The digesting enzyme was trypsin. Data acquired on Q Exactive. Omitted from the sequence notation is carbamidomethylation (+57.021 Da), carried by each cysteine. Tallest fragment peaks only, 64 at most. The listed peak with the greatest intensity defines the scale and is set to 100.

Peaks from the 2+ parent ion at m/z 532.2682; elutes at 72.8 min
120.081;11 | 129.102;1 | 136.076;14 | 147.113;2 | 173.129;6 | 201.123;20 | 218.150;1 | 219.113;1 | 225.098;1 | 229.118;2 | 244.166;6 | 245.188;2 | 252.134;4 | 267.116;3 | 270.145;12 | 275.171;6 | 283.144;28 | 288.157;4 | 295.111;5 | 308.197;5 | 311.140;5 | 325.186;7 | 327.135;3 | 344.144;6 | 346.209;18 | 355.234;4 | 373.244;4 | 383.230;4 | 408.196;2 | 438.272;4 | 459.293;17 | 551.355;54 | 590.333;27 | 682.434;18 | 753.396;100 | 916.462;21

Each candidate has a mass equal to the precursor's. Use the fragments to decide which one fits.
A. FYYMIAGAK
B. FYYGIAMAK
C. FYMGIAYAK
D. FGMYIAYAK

Answer: A
Matched ions (b and y): 9 for A, 6 for B, 5 for C and 3 for D.

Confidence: very strong
Annotated peaks: 120.081 Imm-F, 129.102 y1-H2O+, 136.076 Imm-Y, 147.113 y1+, 201.123 y2-NH3+, 218.150 y2+, 267.116 int YM-CO, 275.171 y3+, 283.144 a2+, 295.111 int YM, 311.140 b2+, 327.135 int YY, 346.209 y4+, 408.196 int YMI, 459.293 y5+, 590.333 y6+, 753.396 y7+, 916.462 y8+